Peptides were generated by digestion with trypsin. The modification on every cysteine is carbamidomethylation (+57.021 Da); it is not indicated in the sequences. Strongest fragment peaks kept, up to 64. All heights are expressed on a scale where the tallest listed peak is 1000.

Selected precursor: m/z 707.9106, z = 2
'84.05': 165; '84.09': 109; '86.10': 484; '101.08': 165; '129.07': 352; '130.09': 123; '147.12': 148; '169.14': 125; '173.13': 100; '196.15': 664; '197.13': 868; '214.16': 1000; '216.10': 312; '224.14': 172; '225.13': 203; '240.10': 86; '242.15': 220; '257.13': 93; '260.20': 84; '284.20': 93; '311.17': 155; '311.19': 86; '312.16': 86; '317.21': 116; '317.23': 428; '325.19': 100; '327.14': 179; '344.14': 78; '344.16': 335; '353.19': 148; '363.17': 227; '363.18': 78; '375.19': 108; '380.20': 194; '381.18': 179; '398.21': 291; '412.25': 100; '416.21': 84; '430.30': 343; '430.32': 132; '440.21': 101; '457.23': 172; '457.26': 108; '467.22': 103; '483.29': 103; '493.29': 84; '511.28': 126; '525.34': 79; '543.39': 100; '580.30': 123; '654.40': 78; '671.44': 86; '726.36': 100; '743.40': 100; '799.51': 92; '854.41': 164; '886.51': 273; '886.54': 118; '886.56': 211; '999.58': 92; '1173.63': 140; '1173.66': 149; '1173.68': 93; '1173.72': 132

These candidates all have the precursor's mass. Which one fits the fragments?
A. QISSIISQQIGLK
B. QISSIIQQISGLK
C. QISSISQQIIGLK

C (QISSISQQIIGLK).

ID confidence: near certain, 99%
Labelled peaks: 147.12: y1, 260.20: y2, 317.23: y3, 430.30: y4, 543.39: y5, 671.44: y6, 799.51: y7, 886.54: y8, 1173.68: y11, 242.15: b2, 416.21: b4, 224.14: b2-H2O, 225.13: b2-NH3, 311.17: b3-H2O, 312.16: b3-NH3, 398.21: b4-H2O, 511.28: b5-H2O, 214.16: a2, 284.20: internal IIG, 344.16: internal SQQ, 375.19: internal SSIS, 457.23: internal ISQQ, 483.29: internal QQII